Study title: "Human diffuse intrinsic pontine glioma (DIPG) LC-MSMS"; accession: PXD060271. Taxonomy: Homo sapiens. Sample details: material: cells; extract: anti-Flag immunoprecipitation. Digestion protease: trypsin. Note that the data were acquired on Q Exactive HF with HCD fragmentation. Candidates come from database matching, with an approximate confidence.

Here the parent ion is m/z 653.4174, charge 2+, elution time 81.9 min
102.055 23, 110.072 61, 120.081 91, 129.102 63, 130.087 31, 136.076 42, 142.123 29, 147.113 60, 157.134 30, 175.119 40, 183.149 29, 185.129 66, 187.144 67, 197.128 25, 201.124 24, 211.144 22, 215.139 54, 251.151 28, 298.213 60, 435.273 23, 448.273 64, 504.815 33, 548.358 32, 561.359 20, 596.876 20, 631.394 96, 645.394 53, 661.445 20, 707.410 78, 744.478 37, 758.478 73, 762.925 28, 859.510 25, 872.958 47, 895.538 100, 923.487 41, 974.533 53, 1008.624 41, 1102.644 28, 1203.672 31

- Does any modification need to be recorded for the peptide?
  None.

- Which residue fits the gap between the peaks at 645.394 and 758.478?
  The match is leucine or isoleucine (L/I): gap 113.084, residue mass 113.084.

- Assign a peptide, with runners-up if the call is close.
  LAILHLINGTIK - confident, 99%

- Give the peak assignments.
  y(8) (895.538), y(7) (758.478), internal TI-CO (187.144), b(2) (185.129), y(8)(2+) (448.273), y(1)-H2O (129.102), immonium H (110.072), y(1) (147.113), b(3) (298.213), internal TI (215.139), y(6) (645.394), y(9) (1008.624), y(9)(2+) (504.815), b(5) (548.358), y(1)-NH3 (130.087), a(2) (157.134), internal LH (251.151), internal TI-H2O (197.128), internal AILH (435.273), y(11)(2+) (596.876), b(6) (661.445), y(10)(2+) (561.359)

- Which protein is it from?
  Protein virilizer homolog (VIRMA, Q69YN4), residues 1240 to 1251.

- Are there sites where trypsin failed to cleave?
  No.

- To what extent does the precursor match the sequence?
  Theoretical m/z 653.4163; mass error +1.7 ppm.